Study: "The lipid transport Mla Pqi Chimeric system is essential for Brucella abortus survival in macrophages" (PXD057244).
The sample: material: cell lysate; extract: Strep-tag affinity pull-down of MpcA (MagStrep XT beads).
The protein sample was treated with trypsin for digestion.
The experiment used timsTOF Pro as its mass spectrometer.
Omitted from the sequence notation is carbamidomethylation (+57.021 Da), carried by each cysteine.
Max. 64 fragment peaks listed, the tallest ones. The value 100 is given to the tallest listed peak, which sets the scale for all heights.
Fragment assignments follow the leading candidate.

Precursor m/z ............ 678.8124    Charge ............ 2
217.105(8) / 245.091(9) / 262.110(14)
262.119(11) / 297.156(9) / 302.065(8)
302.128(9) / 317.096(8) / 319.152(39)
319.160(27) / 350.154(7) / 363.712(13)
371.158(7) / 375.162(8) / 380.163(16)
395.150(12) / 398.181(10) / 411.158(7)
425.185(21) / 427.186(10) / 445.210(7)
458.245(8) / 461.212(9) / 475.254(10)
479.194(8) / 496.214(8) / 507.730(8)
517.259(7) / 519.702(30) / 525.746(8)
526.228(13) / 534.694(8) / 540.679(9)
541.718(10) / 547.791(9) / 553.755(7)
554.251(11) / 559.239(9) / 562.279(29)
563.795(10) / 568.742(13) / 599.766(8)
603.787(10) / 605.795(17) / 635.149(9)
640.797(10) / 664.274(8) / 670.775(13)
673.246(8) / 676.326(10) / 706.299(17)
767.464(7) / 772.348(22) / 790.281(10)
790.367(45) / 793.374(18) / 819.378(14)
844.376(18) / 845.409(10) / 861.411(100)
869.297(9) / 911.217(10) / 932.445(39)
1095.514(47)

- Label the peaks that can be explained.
  319.160 (y3), 475.254 (y5), 562.279 (y6), 676.326 (y7), 790.367 (y8), 861.411 (y9), 932.445 (y10), 1095.514 (y11), 262.119 (b2), 425.185 (b3), 496.214 (b4), 772.348 (y8-H2O), 844.376 (y9-NH3), 245.091 (b2-NH3), 479.194 (b4-NH3), 664.274 (b6-NH3)

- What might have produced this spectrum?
  FNYAANNSGVDGK
Est. probability: 0.99
Runners-up: none in contention